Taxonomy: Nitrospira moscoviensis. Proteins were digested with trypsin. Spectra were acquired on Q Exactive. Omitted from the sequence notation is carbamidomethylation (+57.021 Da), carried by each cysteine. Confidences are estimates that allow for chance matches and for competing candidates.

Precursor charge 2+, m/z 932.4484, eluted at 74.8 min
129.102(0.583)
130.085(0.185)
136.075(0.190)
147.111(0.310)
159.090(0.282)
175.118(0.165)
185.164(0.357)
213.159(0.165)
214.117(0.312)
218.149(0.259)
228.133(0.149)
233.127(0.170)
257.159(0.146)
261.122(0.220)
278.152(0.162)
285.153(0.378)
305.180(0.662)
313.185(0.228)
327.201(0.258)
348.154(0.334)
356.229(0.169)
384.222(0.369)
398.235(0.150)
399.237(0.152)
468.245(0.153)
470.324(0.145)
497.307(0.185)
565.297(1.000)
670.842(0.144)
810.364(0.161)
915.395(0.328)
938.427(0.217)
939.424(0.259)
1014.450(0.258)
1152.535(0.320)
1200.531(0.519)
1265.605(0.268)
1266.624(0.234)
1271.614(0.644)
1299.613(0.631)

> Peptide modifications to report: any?
Nope.

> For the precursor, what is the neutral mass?
(m/z − 1.00728) × 2 = 1862.882 Da.

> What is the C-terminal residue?
Residue: lysine (K).

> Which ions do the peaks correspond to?
147.111,y1 +K
218.149,y2 +A
305.180,y3 +S
468.245,y4 +Y
565.297,y5 +P
915.395,b7
1014.450,b8 +V
1200.531,b9 +W
1299.613,b10 +V
129.102,y1-H2O
130.085,y1-NH3
1271.614,a10
233.127,int(PY-CO)
261.122,int(PY)
348.154,int(PYS)
136.075,Y immonium
159.090,W immonium

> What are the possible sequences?
  WNDDRIDVWVPYSAK (firm)

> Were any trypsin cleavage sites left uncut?
Missed after R5; count 1.

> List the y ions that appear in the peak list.
y1, y2, y3, y4 and y5.